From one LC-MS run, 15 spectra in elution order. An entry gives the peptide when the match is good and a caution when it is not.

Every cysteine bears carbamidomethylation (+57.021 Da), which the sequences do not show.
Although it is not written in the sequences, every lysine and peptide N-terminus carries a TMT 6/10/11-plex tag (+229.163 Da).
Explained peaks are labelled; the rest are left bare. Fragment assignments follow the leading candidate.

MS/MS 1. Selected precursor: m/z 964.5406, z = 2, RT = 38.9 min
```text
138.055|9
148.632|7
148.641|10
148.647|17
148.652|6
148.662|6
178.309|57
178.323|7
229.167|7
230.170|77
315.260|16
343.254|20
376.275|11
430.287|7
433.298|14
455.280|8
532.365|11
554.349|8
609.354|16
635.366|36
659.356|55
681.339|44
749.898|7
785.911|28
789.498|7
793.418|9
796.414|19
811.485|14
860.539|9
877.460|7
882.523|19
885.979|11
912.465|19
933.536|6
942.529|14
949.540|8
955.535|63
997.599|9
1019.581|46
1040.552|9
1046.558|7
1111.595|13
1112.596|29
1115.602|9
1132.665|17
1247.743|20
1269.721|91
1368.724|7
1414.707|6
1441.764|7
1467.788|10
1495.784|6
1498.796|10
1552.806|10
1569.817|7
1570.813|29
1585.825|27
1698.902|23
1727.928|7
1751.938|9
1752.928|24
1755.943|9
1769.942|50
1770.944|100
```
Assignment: no peptide assigned
Neutral mass: 1927.067 Da

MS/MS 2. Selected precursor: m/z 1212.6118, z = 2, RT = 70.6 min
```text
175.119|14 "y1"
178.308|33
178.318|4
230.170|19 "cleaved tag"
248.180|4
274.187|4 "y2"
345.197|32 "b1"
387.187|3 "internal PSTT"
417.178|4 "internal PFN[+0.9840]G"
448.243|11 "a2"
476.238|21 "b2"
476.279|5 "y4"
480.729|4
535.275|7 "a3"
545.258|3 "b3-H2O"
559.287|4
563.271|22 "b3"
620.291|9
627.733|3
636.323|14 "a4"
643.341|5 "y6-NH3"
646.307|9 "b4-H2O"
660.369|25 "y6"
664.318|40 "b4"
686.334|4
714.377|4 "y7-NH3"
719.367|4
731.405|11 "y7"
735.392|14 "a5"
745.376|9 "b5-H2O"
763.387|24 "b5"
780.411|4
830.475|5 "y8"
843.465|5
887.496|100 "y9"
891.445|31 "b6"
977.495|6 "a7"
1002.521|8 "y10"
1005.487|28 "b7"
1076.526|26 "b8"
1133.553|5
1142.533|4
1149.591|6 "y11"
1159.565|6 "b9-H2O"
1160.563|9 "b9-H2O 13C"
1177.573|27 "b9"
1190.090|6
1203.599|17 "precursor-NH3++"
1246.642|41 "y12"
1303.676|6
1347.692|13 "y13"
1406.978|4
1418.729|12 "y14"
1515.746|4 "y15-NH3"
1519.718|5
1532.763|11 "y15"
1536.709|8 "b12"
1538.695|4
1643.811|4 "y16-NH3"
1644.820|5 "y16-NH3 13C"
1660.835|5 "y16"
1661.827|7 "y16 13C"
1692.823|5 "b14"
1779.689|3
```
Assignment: DMSTVQNATPFN[+0.9840]GVAPSTTVR picked at isotope +1
How sure: 90%
PTMs: deamidation on N12
Bonds covered: 18 of 20
Neutral mass: 2423.209 Da (M+1 peak)
Order not fixed by the main ion series: P16-S17

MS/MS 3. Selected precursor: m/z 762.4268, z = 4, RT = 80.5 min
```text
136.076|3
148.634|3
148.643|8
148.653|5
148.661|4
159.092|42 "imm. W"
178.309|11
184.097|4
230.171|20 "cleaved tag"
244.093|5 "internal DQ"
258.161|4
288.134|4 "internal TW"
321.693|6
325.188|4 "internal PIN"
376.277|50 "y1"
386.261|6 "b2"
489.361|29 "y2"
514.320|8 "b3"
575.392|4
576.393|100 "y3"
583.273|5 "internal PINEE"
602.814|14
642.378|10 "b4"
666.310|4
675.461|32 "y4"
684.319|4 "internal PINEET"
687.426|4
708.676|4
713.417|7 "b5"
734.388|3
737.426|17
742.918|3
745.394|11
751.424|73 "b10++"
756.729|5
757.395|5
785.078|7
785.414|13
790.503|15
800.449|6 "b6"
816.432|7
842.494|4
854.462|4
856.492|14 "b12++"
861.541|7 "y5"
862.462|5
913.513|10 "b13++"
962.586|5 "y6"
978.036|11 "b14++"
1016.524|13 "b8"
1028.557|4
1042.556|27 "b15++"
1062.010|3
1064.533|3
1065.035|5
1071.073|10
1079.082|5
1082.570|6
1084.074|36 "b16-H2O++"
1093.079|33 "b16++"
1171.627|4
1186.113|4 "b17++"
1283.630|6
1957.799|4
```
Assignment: GVQQASTDQKPINEETWVSLK picked at isotope +1
How sure: 99%
PTMs: only the fixed ones
Bonds covered: 16 of 20
Neutral mass: 3045.678 Da (M+1 peak)
Order not fixed by the main ion series: G1-V2, T7-D8, Q9-K10, P11-I12

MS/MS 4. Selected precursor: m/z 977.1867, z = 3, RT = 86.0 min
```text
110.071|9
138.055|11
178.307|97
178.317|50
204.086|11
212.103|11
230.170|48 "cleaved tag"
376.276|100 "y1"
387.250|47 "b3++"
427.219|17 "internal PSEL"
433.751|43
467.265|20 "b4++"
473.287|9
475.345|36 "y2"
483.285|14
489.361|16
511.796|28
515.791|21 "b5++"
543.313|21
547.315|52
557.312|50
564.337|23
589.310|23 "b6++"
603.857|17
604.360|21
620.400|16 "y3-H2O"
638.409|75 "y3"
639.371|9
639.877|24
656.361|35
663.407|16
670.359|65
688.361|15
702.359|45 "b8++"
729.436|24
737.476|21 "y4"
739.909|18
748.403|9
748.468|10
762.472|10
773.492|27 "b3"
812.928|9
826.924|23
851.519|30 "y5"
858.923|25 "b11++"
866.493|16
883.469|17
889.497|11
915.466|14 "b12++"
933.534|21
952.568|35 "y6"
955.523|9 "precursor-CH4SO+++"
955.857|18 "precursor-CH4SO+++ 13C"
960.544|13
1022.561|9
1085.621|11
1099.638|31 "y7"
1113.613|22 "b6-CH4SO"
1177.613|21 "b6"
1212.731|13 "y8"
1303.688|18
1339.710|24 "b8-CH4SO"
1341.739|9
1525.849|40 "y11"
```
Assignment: AKDCPM[+15.9949]PEPSELFTNVYVK picked at isotope +1
How sure: 98%
PTMs: oxidation on M6
Bonds covered: 13 of 18
Neutral mass: 2928.538 Da (M+1 peak)
Order not fixed by the main ion series: A1-D3, P7-E8, P9-E11

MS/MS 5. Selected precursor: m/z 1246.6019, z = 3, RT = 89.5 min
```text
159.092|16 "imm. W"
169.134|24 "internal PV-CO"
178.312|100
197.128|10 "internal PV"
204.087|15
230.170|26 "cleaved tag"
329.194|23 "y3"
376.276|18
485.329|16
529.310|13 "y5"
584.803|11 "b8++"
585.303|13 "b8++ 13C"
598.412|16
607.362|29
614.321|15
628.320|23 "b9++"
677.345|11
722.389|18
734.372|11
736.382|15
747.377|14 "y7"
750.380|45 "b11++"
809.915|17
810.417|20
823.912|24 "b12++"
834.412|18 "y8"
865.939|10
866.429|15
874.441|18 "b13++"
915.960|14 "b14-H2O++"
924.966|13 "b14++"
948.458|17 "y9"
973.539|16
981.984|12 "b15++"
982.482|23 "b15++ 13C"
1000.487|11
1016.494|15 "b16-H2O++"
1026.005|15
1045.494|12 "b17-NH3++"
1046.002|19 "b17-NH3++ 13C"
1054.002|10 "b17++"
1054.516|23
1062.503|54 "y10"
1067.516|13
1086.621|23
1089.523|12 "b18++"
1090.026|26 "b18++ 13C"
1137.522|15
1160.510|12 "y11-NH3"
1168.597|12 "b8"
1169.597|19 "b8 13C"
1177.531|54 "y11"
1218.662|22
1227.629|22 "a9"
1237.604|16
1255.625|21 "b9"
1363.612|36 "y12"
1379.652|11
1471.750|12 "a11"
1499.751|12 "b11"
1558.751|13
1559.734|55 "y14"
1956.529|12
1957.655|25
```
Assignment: YRPASSYNSPFFTTNSGAPVWN[+0.9840]NNSSMTVGPR picked at isotope +1
How sure: 80%
Alternatives: YRPASSYNSPFFTTNSGAPVWNN[+0.9840]NSSMTVGPR picked at isotope +1 (prob. 5%)
Neutral mass: 3736.784 Da (M+1 peak)

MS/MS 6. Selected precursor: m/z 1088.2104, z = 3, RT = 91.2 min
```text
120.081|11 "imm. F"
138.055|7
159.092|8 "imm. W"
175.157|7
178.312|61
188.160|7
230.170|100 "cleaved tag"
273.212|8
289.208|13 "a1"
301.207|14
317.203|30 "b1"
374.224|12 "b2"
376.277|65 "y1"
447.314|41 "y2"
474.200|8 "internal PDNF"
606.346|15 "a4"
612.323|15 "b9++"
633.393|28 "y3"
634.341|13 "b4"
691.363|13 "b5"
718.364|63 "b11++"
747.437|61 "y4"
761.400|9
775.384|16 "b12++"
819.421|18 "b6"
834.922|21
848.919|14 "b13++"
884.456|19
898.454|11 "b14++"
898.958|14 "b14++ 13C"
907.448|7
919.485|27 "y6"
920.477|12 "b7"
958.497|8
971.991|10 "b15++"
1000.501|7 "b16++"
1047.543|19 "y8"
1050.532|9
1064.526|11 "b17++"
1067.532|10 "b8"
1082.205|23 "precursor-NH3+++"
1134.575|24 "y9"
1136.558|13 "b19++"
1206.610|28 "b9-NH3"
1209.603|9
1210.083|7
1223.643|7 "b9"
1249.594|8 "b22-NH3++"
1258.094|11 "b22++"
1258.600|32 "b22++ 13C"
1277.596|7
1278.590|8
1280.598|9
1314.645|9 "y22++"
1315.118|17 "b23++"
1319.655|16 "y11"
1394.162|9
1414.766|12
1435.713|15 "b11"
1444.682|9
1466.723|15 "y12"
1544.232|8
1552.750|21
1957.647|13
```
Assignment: SGPYGQTFRPDNFVFGQSGAGN[+0.9840]NWAK picked at isotope +1
How sure: 90%
PTMs: deamidation on N22
Bonds covered: 22 of 25
Neutral mass: 3261.609 Da (M+1 peak)
Order not fixed by the main ion series: P3-Y4, P10-D11, G21-N22

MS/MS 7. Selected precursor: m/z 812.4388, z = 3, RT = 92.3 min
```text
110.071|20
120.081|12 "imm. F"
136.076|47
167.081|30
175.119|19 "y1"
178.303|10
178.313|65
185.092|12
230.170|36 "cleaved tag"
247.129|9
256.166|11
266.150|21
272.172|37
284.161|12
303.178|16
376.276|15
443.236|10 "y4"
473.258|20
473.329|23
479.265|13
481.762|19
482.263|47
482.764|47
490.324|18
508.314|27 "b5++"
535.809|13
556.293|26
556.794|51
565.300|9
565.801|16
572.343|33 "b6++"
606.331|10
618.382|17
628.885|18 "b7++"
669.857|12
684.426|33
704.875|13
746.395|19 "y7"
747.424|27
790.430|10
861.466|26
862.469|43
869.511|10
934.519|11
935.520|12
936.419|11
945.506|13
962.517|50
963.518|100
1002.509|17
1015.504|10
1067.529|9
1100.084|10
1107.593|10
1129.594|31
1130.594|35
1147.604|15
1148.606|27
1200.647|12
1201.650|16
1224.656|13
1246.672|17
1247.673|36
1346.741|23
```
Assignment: KEAIDQIVM[+15.9949]ADFGVPGNR picked at isotope +1
How sure: 45%
Neutral mass: 2434.295 Da (M+1 peak)

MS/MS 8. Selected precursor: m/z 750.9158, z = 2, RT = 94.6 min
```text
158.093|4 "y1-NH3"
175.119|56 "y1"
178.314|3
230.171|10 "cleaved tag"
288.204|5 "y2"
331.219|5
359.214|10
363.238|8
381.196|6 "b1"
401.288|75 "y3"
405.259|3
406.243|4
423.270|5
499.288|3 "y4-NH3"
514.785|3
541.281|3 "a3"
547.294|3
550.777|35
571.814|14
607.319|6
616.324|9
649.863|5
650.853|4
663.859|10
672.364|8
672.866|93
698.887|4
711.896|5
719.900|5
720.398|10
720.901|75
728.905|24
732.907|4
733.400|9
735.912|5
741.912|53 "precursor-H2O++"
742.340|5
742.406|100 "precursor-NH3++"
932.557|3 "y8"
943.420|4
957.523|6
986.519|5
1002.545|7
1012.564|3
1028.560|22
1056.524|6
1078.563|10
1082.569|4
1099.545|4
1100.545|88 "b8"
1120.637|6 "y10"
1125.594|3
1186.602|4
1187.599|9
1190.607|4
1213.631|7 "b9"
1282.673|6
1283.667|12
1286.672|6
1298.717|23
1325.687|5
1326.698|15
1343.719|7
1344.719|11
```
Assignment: ESTLGFVDLLR with a sodium ion in place of a proton (+21.982 Da); the site is not settled
How sure: 90%
Protein match: Ribulose bisphosphate carboxylase large chain (rbcL, O03042)
Position in protein: 340-350
Neutral mass: 1499.817 Da

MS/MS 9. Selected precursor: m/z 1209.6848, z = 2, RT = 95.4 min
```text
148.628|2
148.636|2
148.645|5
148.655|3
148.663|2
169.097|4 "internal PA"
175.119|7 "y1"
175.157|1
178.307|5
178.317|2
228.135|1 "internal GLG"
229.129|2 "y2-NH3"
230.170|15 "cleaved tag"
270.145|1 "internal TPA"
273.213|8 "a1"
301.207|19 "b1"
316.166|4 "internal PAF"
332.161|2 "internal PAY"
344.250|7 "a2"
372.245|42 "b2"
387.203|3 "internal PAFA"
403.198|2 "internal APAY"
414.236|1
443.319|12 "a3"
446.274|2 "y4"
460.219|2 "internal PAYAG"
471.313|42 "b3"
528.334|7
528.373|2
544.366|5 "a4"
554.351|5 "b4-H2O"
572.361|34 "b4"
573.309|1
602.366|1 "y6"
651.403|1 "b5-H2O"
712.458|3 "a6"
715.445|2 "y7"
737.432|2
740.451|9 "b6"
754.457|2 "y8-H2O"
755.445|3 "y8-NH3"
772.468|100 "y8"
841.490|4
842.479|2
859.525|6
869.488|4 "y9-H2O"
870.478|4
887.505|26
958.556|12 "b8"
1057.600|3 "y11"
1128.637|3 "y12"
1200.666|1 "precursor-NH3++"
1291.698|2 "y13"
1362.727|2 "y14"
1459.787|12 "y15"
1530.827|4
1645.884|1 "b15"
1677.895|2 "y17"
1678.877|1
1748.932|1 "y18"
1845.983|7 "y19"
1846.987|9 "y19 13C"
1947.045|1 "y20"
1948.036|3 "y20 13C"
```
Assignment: AAVTPAFAPAYAGIN[+0.9840]GLGVSLAR picked at isotope +1
How sure: 90%
PTMs: deamidation on N15
Bonds covered: 16 of 22
Neutral mass: 2417.355 Da (M+1 peak)
Order not fixed by the main ion series: F7-A8, G13-N15, G18-V19, S20-A22

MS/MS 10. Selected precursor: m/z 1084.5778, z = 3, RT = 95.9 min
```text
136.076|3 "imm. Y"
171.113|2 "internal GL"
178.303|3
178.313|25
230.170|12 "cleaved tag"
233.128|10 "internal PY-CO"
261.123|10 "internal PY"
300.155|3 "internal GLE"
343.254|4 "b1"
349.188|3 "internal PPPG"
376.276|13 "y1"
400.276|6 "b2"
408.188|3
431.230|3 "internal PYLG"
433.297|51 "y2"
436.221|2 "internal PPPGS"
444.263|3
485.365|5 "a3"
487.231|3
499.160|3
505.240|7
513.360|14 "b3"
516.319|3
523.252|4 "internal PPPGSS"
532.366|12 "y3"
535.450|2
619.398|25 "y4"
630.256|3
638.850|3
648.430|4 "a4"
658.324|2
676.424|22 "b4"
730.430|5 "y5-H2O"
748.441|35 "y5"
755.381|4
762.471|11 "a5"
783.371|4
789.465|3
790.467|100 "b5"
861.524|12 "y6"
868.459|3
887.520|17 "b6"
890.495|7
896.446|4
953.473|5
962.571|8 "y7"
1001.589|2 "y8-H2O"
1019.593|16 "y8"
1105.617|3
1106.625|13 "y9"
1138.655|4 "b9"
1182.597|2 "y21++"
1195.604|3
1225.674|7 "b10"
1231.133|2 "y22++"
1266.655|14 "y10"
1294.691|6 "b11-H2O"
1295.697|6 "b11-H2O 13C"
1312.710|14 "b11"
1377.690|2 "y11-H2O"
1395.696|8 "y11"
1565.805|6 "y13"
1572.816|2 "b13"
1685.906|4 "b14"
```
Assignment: LGLYNPPPGSSPYLGLECSGTIESVGK picked at isotope +1
How sure: 99%
PTMs: only the fixed ones
Bonds covered: 22 of 26
Neutral mass: 3250.712 Da (M+1 peak)
Order not fixed by the main ion series: P7-G9, P12-Y13, G15-L16

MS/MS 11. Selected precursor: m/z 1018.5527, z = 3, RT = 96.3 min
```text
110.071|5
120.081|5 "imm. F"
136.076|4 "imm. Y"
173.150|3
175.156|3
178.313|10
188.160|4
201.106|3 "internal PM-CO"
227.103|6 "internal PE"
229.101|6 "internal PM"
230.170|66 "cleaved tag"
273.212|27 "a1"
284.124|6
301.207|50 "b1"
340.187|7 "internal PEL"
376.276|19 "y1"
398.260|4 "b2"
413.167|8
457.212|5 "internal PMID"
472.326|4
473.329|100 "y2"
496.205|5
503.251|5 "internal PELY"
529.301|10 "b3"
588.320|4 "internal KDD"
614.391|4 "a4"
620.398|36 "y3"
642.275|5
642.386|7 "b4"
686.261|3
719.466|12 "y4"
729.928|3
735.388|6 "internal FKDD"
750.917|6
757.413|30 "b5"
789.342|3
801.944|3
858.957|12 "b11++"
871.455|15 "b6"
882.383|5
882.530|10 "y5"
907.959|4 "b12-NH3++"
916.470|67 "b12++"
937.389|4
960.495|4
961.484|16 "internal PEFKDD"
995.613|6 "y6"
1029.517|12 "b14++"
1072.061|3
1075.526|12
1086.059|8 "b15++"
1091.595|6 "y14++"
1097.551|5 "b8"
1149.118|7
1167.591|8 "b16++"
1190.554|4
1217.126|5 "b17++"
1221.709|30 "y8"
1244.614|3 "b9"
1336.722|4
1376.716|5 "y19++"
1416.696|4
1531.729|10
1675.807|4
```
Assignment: APMIDNPEFKDDPELYVFPK picked at isotope +1
How sure: 99%
PTMs: only the fixed ones
Bonds covered: 16 of 19
Neutral mass: 3052.636 Da (M+1 peak)
Order not fixed by the main ion series: P7-E8, K10-D11, P13-E14

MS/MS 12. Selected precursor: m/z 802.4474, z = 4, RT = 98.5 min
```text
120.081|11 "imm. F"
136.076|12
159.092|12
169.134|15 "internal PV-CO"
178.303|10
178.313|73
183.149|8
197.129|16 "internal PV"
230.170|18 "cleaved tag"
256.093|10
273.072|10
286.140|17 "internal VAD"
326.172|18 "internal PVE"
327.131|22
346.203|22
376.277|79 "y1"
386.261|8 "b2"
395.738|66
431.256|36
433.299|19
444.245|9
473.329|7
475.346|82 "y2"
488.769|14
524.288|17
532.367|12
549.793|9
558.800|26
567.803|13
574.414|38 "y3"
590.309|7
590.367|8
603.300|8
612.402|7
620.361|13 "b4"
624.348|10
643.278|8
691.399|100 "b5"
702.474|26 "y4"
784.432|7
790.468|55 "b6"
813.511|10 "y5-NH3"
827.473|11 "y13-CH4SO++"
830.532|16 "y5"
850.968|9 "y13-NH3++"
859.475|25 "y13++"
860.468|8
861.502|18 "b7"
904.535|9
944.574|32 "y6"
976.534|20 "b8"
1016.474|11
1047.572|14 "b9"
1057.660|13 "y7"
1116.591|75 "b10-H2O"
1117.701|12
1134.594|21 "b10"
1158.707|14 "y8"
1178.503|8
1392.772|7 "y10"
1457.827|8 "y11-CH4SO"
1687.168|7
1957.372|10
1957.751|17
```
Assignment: GVSFAVADASILGAPVESM[+15.9949]TLNQQVVK picked at isotope +1
How sure: 95%
PTMs: oxidation on M19
Bonds covered: 18 of 26
Neutral mass: 3205.760 Da (M+1 peak)
Order not fixed by the main ion series: G1-V2, S3-F4, I11-A14, P15-E17, S18-M19

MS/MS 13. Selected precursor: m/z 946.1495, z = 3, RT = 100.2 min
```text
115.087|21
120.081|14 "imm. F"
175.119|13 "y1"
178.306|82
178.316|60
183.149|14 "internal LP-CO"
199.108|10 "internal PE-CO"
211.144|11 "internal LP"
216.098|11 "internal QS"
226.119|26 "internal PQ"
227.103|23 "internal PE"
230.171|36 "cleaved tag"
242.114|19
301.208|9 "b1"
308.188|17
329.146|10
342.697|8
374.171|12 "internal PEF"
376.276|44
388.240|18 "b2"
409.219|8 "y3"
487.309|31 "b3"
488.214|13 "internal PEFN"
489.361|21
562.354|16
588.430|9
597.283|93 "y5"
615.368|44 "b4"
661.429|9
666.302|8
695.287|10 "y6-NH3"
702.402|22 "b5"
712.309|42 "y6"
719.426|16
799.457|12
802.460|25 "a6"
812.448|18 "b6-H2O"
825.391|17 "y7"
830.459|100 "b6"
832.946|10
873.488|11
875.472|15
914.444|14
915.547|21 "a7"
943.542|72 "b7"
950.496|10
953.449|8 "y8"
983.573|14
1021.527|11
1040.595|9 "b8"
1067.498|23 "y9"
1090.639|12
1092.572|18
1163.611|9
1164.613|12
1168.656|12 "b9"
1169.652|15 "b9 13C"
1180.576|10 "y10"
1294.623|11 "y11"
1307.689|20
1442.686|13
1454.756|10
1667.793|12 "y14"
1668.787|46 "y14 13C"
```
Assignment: ASVQSQLPQPEFNLNQLN[+0.9840]GMFSR picked at isotope +1
How sure: 90%
PTMs: deamidation on N18
Bonds covered: 18 of 22
Protein match: Peroxidase 45 (PER45, Q96522)
Position in protein: 156-178
Neutral mass: 2835.427 Da (M+1 peak)
Order not fixed by the main ion series: P10-F12, G19-M20, F21-S22

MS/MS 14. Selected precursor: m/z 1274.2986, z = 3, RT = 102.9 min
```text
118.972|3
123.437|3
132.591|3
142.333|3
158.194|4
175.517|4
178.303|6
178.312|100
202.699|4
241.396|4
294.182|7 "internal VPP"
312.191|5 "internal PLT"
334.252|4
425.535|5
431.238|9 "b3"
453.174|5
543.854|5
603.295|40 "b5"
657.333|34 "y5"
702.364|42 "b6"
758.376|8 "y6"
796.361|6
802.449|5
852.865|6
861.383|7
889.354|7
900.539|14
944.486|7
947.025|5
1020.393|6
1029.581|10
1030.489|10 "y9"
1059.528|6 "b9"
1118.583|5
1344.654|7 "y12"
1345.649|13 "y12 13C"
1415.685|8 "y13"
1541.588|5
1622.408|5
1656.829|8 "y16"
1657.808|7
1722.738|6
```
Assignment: GGSGDVPPYDMGNNM[+15.9949]PLTIGALASNLSNATPEQQR picked at isotope +3
How sure: 45%
Alternatives: GGSGDVPPYDM[+15.9949]GNNMPLTIGALASNLSNATPEQQR picked at isotope +3 (prob. 35%)
Neutral mass: 3819.874 Da (M+3 peak)

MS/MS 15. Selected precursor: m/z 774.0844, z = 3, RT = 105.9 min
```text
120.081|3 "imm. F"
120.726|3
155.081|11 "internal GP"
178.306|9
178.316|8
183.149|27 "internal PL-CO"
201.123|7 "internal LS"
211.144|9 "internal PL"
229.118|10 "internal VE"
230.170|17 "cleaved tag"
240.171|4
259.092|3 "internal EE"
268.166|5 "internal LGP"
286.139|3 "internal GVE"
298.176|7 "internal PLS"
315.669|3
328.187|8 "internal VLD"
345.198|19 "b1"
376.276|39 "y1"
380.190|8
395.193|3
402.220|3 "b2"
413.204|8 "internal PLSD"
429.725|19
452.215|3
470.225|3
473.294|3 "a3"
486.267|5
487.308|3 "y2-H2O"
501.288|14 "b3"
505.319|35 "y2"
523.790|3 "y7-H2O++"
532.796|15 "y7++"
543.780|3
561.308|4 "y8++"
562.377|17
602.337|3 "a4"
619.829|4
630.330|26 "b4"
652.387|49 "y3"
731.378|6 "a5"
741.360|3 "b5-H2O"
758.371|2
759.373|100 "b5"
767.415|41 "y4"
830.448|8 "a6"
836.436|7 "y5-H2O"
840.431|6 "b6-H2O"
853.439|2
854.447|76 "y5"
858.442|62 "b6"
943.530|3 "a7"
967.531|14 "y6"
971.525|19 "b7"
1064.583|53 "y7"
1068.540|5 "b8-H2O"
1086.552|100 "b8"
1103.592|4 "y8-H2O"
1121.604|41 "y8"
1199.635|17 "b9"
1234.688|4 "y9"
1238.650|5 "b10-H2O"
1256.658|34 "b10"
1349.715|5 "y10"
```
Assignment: N[+0.9840]GVEEVLDLGPLSDFEK
How sure: 99%
PTMs: deamidation on N1
Precursor error: +2.7 ppm
Bonds covered: 16 of 16
Neutral mass: 2319.231 Da
Order not fixed by the main ion series: none

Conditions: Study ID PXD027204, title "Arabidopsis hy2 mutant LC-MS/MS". Sample from Arabidopsis thaliana. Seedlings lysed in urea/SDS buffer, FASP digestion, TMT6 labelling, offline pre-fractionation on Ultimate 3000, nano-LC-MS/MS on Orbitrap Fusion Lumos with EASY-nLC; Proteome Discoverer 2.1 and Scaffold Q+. Recorded for this sample: strain: Col-4; material: seedlings; genotype: wild type; medium: half-strength Murashige and Skoog, 1% sucrose, agar; fraction: 5. The protein sample was treated with trypsin for digestion. Measured on Orbitrap Fusion Lumos (HCD).